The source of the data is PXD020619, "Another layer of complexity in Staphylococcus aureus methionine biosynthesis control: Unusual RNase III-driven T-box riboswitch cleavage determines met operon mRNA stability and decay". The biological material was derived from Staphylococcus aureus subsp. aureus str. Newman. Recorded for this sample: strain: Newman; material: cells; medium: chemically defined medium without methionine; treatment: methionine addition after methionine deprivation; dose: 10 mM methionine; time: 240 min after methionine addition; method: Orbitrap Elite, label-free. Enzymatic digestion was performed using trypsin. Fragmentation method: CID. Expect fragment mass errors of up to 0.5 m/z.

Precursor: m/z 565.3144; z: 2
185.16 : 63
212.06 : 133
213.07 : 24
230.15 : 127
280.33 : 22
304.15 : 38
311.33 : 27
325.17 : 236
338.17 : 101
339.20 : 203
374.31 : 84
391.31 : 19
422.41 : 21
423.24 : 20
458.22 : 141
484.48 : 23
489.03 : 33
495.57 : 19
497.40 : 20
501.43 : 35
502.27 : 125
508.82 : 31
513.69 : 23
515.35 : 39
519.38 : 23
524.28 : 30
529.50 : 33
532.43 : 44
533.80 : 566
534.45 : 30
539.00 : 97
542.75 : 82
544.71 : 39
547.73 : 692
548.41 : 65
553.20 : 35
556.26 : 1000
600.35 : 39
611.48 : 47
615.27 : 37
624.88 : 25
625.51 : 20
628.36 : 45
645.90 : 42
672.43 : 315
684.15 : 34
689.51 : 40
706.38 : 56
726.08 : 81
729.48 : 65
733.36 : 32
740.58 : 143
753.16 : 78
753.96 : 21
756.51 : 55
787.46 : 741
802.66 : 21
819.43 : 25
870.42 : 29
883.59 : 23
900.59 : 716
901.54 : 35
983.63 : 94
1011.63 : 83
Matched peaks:
374.31  y3
502.27  y4
672.43  y6
787.46  y7
900.59  y8
501.43  y9++
230.15  b2
458.22  b4
515.35  b5
628.36  b6
756.51  b7
870.42  b8
983.63  b9
883.59  y8-NH3
212.06  b2-H2O
325.17  b3-H2O
497.40  b5-H2O
600.35  a6
556.26  p-H2O++
901.54  y8 iso1
Best hit: [Carbamidomethyl]-ATIDGLQNLK
Chance of being right: 0.60